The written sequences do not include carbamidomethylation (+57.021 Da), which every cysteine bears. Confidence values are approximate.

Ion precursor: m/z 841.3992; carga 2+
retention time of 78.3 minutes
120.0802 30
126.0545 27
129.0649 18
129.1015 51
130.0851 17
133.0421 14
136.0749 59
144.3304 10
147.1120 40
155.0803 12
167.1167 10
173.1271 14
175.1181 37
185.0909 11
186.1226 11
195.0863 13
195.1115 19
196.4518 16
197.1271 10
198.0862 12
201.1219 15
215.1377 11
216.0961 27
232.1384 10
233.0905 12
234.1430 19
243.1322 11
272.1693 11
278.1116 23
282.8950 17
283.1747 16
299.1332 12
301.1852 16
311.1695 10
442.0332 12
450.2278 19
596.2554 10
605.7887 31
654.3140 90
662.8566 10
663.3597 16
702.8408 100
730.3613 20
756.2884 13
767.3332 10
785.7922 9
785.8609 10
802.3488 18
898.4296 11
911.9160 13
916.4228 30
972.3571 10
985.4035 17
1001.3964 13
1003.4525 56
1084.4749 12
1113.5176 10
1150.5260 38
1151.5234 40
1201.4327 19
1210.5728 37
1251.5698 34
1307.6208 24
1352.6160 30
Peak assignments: 147.1120 -> y1 +K, 234.1430 -> y2 +S, 898.4296 -> y8, 1113.5176 -> y11 +GSA, 1210.5728 -> y12 +P, 605.7887 -> y12 2+, 1307.6208 -> y13 +P, 654.3140 -> y13 2+, 702.8408 -> y14 2+ +P, 278.1116 -> b2 +YN, 129.1015 -> y1-H2O, 130.0851 -> y1-NH3, 767.3332 -> b8-NH3, 198.0862 -> int GSA-H2O, 216.0961 -> int GSA, 136.0749 -> imm. Y
Candidates:
* YNPPPGSADLYMAASK, probability 90%
Theoretical neutral mass: 1680.7818 Da
Cleavages seen: 7 of 15
Measured neutral mass: 1680.784 Da

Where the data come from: Sample from Sparus aurata. Experimental condition: material: skin mucus; treatment: hypoxia. Protein cleavage by trypsin. The measurements were made on Q Exactive.